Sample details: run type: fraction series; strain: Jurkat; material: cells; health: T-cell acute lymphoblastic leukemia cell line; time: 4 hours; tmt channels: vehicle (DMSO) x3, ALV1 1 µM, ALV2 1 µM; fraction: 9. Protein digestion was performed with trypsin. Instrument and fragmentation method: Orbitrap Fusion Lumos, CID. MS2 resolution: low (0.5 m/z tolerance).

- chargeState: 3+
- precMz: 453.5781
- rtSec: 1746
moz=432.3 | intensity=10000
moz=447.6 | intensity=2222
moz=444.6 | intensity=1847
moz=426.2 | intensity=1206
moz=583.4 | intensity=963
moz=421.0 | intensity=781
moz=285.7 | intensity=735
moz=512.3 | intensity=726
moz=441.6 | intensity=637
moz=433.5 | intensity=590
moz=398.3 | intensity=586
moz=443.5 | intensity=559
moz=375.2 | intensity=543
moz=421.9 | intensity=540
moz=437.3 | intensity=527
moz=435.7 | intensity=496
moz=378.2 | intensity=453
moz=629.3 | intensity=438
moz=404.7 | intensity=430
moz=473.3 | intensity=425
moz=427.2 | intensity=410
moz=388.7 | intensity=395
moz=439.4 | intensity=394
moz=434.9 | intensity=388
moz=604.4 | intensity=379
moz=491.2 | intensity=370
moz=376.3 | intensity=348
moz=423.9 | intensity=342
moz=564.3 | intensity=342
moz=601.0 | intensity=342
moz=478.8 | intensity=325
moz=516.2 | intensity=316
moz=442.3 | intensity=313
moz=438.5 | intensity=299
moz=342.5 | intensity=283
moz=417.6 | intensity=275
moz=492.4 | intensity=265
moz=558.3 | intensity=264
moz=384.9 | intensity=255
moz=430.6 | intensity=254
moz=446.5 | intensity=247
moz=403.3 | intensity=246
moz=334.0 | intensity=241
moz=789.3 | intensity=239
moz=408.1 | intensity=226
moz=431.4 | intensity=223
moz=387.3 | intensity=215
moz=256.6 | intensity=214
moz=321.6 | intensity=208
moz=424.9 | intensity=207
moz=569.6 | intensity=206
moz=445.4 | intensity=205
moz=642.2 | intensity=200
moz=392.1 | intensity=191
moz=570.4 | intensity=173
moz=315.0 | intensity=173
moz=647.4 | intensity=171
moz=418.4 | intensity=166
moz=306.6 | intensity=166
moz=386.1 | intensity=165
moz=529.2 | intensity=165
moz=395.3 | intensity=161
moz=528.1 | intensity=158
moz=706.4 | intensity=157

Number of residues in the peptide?
Its length is 9 residues.

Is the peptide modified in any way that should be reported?
Yes, record a TMT 6/10/11-plex tag on the N-terminus and oxidation on M4.

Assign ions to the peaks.
375.2 y3, 512.3 y4, 583.4 y5, 629.3 b3, 426.2 b2-NH3, 447.6 precursor-H2O+++, 427.2 b2-NH3 M+1

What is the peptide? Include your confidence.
{"[TMT6plex]-VNWM[Oxidation]AHTVR": "firm"}

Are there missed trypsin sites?
It has none.